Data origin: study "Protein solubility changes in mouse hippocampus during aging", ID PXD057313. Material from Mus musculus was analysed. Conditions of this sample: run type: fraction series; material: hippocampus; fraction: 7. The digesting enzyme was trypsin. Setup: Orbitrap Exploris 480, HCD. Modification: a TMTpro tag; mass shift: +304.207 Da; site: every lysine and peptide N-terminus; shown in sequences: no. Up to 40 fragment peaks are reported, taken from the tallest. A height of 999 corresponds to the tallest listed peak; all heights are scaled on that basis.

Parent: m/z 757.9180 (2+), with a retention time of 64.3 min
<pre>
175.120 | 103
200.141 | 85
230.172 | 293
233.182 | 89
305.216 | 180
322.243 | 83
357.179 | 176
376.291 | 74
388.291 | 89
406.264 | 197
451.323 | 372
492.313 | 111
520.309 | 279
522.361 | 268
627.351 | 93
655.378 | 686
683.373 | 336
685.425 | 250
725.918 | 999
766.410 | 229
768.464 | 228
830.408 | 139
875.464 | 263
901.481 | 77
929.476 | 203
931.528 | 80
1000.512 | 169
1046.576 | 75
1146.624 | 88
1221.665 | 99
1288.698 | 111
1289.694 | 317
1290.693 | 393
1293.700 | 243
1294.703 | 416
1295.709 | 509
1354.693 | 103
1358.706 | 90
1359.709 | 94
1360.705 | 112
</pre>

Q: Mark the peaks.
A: {"cleaved tag": 305.216, "b1": 406.264, "y1": 451.323, "a2": 492.313, "b2": 520.309, "y2": 522.361, "a3": 655.378, "b3": 683.373, "y3": 685.425, "precursor-CH4SO 2+": 725.918, "b4-CH4SO": 766.410, "y4-CH4SO": 768.464, "b4": 830.408, "b5-CH4SO": 929.476, "y5-CH4SO": 931.528, "b6-CH4SO": 1000.512}

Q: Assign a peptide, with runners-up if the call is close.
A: TNYM[Oxidation]YAK
Estimated probability: 99%

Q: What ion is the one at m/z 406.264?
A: It is b1 at m/z 406.264: the first residue (T), charge 1+.

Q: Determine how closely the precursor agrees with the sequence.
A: The m/z should be 757.9121 in theory, so the error is +7.8 ppm.

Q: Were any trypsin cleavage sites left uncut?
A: None.